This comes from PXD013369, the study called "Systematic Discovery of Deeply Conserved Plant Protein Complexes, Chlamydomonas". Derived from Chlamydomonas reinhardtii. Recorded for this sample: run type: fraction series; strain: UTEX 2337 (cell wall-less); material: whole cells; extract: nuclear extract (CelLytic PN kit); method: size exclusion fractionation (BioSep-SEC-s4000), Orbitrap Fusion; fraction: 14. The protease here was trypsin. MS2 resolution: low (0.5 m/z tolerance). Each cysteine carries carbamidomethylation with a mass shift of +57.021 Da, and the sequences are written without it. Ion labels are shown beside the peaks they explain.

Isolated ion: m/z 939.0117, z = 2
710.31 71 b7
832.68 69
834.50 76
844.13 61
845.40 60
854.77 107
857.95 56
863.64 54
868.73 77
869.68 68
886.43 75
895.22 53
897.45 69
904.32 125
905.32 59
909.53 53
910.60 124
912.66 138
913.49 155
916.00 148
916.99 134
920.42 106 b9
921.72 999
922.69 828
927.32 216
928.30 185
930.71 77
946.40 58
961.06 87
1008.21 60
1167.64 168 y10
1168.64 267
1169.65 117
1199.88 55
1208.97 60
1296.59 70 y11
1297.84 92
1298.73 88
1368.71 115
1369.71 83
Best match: LGPELAEPLLLAWDPSR [fairly confident]
Molecular formula: C87H137N21O25 | Bond coverage: 3 of 16 | Order taken from the database: L1-A6, P8-L9, L10-R17